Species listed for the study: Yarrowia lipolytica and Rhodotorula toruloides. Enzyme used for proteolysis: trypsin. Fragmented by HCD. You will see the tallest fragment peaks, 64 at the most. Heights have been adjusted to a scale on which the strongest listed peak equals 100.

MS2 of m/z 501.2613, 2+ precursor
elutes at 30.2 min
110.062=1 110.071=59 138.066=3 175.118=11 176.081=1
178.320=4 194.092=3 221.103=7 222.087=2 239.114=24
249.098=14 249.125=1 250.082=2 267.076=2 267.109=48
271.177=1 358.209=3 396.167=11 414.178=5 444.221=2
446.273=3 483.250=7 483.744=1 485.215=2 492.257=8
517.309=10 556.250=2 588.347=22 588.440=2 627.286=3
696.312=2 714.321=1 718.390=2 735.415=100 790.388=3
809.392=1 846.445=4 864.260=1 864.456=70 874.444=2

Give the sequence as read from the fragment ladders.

Precursor (2+) at m/z 501.2613: neutral mass 1000.508 Da.

y series (read from the C-terminus; start 19.018, water plus a proton):
y1 175.118: +156.100 = R
y? 446.273: +271.155 = a gap that this step does not resolve
y? 517.309: +71.036 = A
y? 588.347: +71.038 = A
y? 735.415: +147.068 = F
y? 864.456: +129.041 = E
What remains between the final y ion and the whole peptide (MH+)? 137.06 = H

b series read N-terminus first; origin at a proton (1.007):
b2 267.109: +266.102 = a gap consistent with E + H
b3 414.178: +147.069 = F
b4 485.215: +71.037 = A
b5 556.250: +71.035 = A
b6 627.286: +71.036 = A
b7 714.321: +87.035 = S
Spacing between the final b ion and MH+ minus water: 269.18 = a gap consistent with L/I + R

From b 714.321, y 175.118 and the neutral mass: 113.08 = L/I

The assignment is HEFAAASLR, and calculation gives its mass as 1000.509 Da. The mass differences alone cannot distinguish L from I.

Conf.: almost certain
What each peak is: y1 at 175.118; y4 at 446.273; y5 at 517.309; y6 at 588.347; y7 at 735.415; y8 at 864.456; b2 at 267.109; b3 at 414.178; b4 at 485.215; b5 at 556.250; b6 at 627.286; b7 at 714.321; y2-NH3 at 271.177; y3-NH3 at 358.209; y7-NH3 at 718.390; y8-H2O at 846.445; b2-H2O at 249.098; b3-H2O at 396.167; b7-H2O at 696.312; b8-H2O at 809.392; a2 at 239.114; prec-H2O 2+ at 492.257; imm(H) at 110.071